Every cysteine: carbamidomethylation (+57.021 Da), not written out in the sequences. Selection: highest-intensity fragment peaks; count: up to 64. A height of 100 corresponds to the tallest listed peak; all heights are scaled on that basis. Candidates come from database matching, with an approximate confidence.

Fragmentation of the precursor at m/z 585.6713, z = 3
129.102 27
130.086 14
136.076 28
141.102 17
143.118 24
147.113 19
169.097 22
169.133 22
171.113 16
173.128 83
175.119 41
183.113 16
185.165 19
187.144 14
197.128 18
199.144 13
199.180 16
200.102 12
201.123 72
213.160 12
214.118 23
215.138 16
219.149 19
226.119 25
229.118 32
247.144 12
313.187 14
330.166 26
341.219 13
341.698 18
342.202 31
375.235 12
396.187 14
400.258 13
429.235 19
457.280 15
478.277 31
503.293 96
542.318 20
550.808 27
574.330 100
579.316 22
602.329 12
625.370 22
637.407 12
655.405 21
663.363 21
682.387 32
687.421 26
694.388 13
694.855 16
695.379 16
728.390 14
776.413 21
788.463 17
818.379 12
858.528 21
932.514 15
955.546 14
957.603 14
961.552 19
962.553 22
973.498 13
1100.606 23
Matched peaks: y1 +R = 175.119, y3 +SL = 375.235, y5 +GA = 503.293, y6 +A = 574.330, y7 +L = 687.421, y8 +T = 788.463, y10 +GS = 932.514, y12 +PA = 1100.606, y12++ = 550.808, b2 +TV = 201.123, b3 +E = 330.166, b4 +V = 429.235, b5 +L = 542.318, b6 +L = 655.405, b2-H2O = 183.113, a2 = 173.128, PA-CO internal = 141.102, PA internal = 169.097, VL-CO internal = 185.165, TL-CO internal = 187.144, TL-H2O internal = 197.128, AGA internal = 200.102, VL internal = 213.160, TL internal = 215.138, PAG internal = 226.119, VE internal = 229.118, LAGA internal = 313.187, EVL internal = 342.202
Proposed peptides:
1) TVEVLLPAGSTLAGASLR, firm, 99%
Modified residues: none | Chemical formula: C77H135N21O25 | Precursor mass error: -1.0 ppm | Explained intensity: 56% | Backbone bonds with an ion: 12 of 17 | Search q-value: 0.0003 | Stretches of unproven order: T1-V2, P7-A8, G9-S10, G14-A15, S16-L17

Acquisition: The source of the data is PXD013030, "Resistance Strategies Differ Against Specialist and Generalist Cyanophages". The sample: organism: Synechococcus; treatment: cyanophage infection. The proteins underwent trypsin digestion. Recorded with HCD fragmentation (instrument: Q Exactive).